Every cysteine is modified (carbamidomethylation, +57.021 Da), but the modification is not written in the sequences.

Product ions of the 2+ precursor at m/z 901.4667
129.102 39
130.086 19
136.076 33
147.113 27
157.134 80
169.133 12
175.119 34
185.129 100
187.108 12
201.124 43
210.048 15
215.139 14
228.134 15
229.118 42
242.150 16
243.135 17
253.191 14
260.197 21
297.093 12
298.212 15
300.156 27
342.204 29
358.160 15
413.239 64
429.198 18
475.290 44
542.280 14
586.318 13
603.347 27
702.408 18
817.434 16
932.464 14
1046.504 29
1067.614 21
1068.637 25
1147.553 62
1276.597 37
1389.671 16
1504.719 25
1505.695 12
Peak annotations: y(1) (147.11); y(2) (260.20); y(4) (475.29); y(5) (603.35); y(6) (702.41); y(7) (817.43); y(8) (932.46); y(9) (1046.50); y(10) (1147.55); y(11) (1276.60); y(12) (1389.67); y(13) (1504.72); b(2) (185.13); b(3) (298.21); b(4) (413.24); y(1)-H2O (129.10); y(1)-NH3 (130.09); y(5)-NH3 (586.32); a(2) (157.13); internal ID-CO (201.12); internal LE-CO (215.14); internal VQ (228.13); internal ID (229.12); internal QL (242.15); internal LE (243.14); internal LID (342.20); internal DLE (358.16)
Candidate: ALIDLETNDDVQSQLK
Confidence in the match: 99%
Molecular formula: C76H128N20O30
Monoisotopic mass: 1800.9105 Da
Precursor mass error: +4.6 ppm
Matched intensity: 77%
Bond coverage: 13 of 15
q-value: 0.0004
Source protein: Small ribosomal subunit protein eS7 (rps-7, Q23312)
Taxon: Caenorhabditis elegans
Neutral mass: 1800.919 Da
Cleavage: one end was not made by the enzyme
Order not fixed by the main ion series: A1-L2, S13-Q14

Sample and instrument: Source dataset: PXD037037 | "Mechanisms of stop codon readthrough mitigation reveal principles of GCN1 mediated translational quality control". Organisms in this study: Caenorhabditis elegans and Homo sapiens. Protease for the digest: trypsin. The spectra come from Q Exactive HF, and fragmentation was by HCD.